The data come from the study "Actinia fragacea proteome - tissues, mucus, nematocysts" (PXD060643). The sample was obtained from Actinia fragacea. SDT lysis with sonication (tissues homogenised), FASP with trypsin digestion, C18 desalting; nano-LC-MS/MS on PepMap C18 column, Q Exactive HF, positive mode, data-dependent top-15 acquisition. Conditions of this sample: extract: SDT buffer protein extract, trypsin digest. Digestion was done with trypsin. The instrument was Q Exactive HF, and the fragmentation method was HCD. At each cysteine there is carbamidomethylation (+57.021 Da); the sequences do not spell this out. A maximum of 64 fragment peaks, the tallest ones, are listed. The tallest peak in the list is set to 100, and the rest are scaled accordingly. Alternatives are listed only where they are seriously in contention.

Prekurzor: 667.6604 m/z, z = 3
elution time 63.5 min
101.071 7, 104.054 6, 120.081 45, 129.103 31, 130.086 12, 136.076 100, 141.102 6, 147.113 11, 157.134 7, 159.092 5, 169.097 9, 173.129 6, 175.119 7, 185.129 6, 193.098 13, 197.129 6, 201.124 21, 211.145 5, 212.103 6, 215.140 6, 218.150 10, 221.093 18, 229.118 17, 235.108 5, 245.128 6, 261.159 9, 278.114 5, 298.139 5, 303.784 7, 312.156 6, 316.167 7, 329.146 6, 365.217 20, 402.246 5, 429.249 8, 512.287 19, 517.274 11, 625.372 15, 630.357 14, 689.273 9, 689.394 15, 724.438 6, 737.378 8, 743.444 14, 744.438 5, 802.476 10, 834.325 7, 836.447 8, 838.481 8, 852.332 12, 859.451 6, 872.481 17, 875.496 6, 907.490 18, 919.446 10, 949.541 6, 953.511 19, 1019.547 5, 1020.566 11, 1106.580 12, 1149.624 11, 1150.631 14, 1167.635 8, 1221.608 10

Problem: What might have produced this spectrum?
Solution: YGGTDDKDPVDNVLFFAK (prob. 0.99)

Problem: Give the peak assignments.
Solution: 120.081 (imm(F)), 129.103 (y1-H2O), 130.086 (y1-NH3), 136.076 (imm(Y)), 147.113 (y1), 193.098 (a2), 197.129 (internal PV), 201.124 (y2-NH3), 218.150 (y2), 221.093 (b2), 261.159 (internal LF), 278.114 (b3), 312.156 (internal DPV), 329.146 (internal VDN), 365.217 (y3), 512.287 (y4), 625.372 (y5), 724.438 (y6), 834.325 (b8-H2O), 838.481 (y7), 852.332 (b8), 919.446 (y17++), 953.511 (y8), 1149.624 (y10), 1150.631 (y10 isotope)
Likely interfering peptide: APFLAVAENLYK, 2+, precursor 668.37. Ions: 169.097 (b2), 316.167 (b3), 429.249 (b4), 737.378 (y6), 836.447 (y7), 907.490 (y8), 1020.566 (y9), 1167.635 (y10)